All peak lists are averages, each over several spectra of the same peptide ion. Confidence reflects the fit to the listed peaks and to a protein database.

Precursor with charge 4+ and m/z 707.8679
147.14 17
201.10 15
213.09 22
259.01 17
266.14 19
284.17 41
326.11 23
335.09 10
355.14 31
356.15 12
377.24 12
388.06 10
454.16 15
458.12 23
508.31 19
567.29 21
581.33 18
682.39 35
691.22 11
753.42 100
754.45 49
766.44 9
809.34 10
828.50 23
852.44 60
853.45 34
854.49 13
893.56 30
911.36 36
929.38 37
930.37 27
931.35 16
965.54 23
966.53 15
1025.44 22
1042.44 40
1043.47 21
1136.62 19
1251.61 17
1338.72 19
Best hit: EM[+15.9949]QAKPDLIIGN[+0.9840]YSDGNLVATLLAHK, 75%; EM[+15.9949]Q[+0.9840]AKPDLIIGNYSDGNLVATLLAHK, 20%
Localization is not certain.
Interpreted peaks, taking the likeliest candidate:
y7 753.42
y8 852.44
y7 13C 754.45
y2 284.17
b9 1042.44
b8 929.38
b8-H2O 911.36
y6 682.39
y8 13C 853.45
y3 355.14
b8 13C 930.37
y16-H2O^2+ 828.50
y9 965.54
b4-H2O 458.12
b9-NH3 1025.44
b9 13C 1043.47
y2-H2O 266.14
y11 1136.62
y13 1338.72
y5 581.33
b2-H2O 259.01
y1 147.14
y12 1251.61
y9 13C 966.53
y7^2+ or a3 377.24
y15^2+ 809.34
b3-NH3 388.06

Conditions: This one is from Zea mays. For these spectra the fragmentation method was HCD. MS2 resolution: low (0.5 m/z tolerance).